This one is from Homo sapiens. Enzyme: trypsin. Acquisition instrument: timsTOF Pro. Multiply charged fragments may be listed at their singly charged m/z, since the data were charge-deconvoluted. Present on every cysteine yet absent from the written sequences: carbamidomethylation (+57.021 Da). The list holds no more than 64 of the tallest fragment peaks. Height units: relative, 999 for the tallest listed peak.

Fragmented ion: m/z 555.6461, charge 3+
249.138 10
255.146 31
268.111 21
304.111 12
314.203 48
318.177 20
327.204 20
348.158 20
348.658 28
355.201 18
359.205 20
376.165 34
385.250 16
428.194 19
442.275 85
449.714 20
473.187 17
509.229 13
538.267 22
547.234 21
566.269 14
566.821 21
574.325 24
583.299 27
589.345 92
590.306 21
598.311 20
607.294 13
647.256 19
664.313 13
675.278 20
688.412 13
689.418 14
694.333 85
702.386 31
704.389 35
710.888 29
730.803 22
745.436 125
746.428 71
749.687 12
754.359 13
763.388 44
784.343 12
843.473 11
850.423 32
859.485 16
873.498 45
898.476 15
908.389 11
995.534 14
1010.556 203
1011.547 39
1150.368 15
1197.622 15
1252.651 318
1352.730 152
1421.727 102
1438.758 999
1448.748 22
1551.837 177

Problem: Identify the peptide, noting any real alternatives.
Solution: LISVGGQHQGVFGLPR
Confidence: confident, 99%

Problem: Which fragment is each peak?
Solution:
y2-17: 255.15
b3: 314.20
y3: 385.25
y4: 442.28
y5: 589.35
y11^2+: 598.31
y6: 688.41
y14-18^2+: 710.89
y7: 745.44
y8: 873.50
y9: 1010.56
y12: 1252.65
y14-17: 1421.73
y14: 1438.76
y15: 1551.84

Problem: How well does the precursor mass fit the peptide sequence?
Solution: Calculation gives m/z 555.6459, hence an error of +0.4 ppm.

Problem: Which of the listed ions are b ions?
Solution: b3.

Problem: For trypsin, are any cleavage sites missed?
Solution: None were missed.

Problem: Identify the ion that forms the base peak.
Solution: The peak at m/z 1438.758 comes from y14, that is, the last 14 residues (SVGGQHQGVFGLPR), charge 1+.